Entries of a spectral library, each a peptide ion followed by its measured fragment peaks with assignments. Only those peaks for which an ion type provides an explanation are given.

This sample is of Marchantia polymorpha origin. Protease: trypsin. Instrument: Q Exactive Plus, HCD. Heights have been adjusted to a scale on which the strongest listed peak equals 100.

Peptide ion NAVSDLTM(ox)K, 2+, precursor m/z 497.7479
129.102;38.5 y1-H2O
130.086;11.9 y1-NH3
147.112;22.1 y1
158.092;100.0 a2
186.087;81.6 b2
267.144;6.7 b3-H2O
268.129;13.1 b3-NH3
285.155;34.5 b3
294.147;17.0 y2
395.196;17.6 y3
444.280;7.2 y4-CH4SO
623.303;11.4 y5
646.339;41.9 y6-CH4SO
710.337;65.6 y6
745.408;32.6 y7-CH4SO
809.404;42.5 y7
Match probability: 99%

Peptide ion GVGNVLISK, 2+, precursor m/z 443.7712
129.102;100.0 a2
130.086;2.8 y1-NH3
147.113;7.7 y1
157.097;22.1 b2
172.071;5.0 internal GN
173.128;2.2 internal IS-CO
185.164;1.2 internal VL-CO
199.180;8.2 internal LI-CO
201.123;1.8 internal IS
213.159;1.8 internal VL
214.118;3.3 b3
216.134;2.6 y2-H2O
227.175;1.9 internal LI
234.144;18.2 y2
271.139;14.9 internal VGN
311.134;2.6 b4-NH3
327.203;1.6 internal NVL
328.161;1.4 b4
347.228;12.6 y3
384.224;15.2 internal GNVL
410.203;2.0 b5-NH3
434.770;3.5 precursor-H2O^2+
460.312;10.1 y4
559.381;5.1 y5
673.424;3.5 y6
712.437;1.1 y7-H2O
713.419;2.3 y7-NH3
730.444;46.9 y7
Match probability: 99%

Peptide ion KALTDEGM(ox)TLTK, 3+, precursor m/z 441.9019
102.055;54.2 imm E
116.071;37.7 y2-NH3^2+
129.102;100.0 y1-H2O
130.086;36.9 y1-NH3
147.113;62.8 y1
183.112;7.7 b2-NH3
200.139;11.0 b2
248.160;45.0 y2
313.220;22.2 b3
361.243;13.5 y3
396.259;15.9 b4-H2O
444.278;7.8 y4-H2O
462.291;26.1 y4
529.298;42.2 b5
545.330;7.8 y5-CH4SO
602.347;19.5 y6-CH4SO
609.322;10.3 y5
666.346;23.7 y6
715.355;12.6 b7
Match probability: 90%